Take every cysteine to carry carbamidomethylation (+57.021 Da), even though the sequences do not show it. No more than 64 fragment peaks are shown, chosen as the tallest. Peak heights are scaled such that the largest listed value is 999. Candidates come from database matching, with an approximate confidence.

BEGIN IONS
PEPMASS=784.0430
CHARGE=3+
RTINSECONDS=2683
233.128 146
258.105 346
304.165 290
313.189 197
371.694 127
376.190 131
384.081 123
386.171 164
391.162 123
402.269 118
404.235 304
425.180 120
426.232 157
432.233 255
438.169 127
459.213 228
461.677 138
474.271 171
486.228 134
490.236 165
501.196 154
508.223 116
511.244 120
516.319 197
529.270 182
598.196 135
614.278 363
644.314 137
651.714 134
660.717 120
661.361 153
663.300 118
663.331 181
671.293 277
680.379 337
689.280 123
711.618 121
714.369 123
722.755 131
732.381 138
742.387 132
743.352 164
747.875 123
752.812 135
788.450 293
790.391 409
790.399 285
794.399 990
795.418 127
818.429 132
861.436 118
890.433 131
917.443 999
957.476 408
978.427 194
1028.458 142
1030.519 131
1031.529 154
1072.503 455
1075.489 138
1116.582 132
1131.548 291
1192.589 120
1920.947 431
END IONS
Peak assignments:
304.165 → b3
474.271 → b5
516.319 → y6
794.399 → y8
917.443 → b9
957.476 → y9
1030.519 → b10
1031.529 → b10 isotope
1072.503 → y10
1131.548 → b11
Proposed peptide: FGVIGEQADLTFDYDYLGAGAK
Match confidence: 90%
Not ruled out: none close
Modified residues: none; Elemental formula: C108H156N24O35; Error: -4.0 ppm; Cleavages seen: 9 of 21; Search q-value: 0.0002; Protein: NADH-quinone oxidoreductase (nuoG, A0A0H3C8S6); Organism: Caulobacter vibrioides

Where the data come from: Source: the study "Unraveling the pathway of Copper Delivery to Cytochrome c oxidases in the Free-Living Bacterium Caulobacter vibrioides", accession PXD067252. Taxon: Caulobacter vibrioides NA1000. Peptides were produced with trypsin as the protease. Instrument | timsTOF Pro.